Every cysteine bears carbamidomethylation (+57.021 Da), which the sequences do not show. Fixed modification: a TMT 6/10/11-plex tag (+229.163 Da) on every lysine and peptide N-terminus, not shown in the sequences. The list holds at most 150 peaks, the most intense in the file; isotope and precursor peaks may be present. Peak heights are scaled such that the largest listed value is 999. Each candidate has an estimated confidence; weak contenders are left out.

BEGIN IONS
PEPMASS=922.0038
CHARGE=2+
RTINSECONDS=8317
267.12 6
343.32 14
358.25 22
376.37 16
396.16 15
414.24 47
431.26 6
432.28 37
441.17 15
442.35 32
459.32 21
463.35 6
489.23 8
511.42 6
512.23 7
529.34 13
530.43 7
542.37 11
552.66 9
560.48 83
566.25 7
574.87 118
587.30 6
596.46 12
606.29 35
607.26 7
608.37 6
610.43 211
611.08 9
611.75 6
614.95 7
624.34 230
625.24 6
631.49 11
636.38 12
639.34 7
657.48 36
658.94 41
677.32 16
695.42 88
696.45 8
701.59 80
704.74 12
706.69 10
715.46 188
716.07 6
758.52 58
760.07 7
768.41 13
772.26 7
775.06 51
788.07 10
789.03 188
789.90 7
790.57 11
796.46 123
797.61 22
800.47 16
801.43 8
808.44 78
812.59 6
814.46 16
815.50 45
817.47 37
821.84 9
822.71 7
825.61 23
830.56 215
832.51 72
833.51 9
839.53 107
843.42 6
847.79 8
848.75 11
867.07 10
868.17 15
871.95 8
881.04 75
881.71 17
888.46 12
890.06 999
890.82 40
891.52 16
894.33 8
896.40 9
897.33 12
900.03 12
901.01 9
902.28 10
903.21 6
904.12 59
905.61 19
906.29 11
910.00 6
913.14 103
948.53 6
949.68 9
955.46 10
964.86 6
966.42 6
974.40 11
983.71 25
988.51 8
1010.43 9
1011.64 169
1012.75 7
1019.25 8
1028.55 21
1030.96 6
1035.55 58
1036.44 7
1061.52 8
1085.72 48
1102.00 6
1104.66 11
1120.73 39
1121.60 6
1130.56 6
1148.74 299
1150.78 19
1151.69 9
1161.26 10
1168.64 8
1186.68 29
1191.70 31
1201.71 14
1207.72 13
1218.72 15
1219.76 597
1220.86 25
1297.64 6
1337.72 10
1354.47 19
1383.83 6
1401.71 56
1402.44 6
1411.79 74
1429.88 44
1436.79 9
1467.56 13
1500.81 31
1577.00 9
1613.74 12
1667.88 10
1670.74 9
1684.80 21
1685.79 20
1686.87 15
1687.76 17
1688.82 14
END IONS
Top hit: LVSQTGPVHAPIFTM[+15.9949]
Confidence: confident, 99%
Other candidates: none
Monoisotopic mass: 1841.9912 Da
Precursor error: +1.0 ppm
Intensity explained: 56%
Protein: Interleukin enhancer-binding factor 3 (ILF3, Q12906)
Precursor neutral mass: 1841.993 Da
Cleavage: one end was not made by the enzyme
Annotation: 414.24 y3 | 442.35 b2 | 574.87 b9^2 | 606.29 y5-18 | 607.26 y5-18 M+1 | 610.43 b10^2 | 624.34 y5 | 625.24 y5 M+1 | 657.48 b4 | 658.94 b11^2 | 695.42 y6 | 696.45 y6 M+1 | 701.59 y13^2 | 715.46 b12^2 | 758.52 b5 | 789.03 b13^2 | 815.50 b6 | 830.56 b14-18^2 | 832.51 y7 | 833.51 y7 M+1 | 839.53 b14^2 | 913.14 precursor-18^2 | 983.71 a8 | 1011.64 b8 | 1012.75 b8 M+1 | 1028.55 y9 | 1085.72 y10 | 1120.73 a9 | 1148.74 b9 | 1186.68 y11 | 1191.70 a10 | 1219.76 b10 | 1220.86 b10 M+1 | 1401.71 y13 | 1411.79 b12-18 | 1429.88 b12 | 1500.81 y14

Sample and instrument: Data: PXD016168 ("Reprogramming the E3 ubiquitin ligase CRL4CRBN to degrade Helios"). Sample origin: Homo sapiens. Experimental condition: run type: fraction series; strain: Jurkat; material: cells; health: T-cell acute lymphoblastic leukemia cell line; time: 4 hours; tmt channels: vehicle (DMSO) x3, ALV1 1 µM, ALV2 1 µM; fraction: 24. Protein digestion was performed with trypsin. MS2 spectra: CID, acquired on Orbitrap Fusion Lumos. Expect fragment mass errors of up to 0.5 m/z.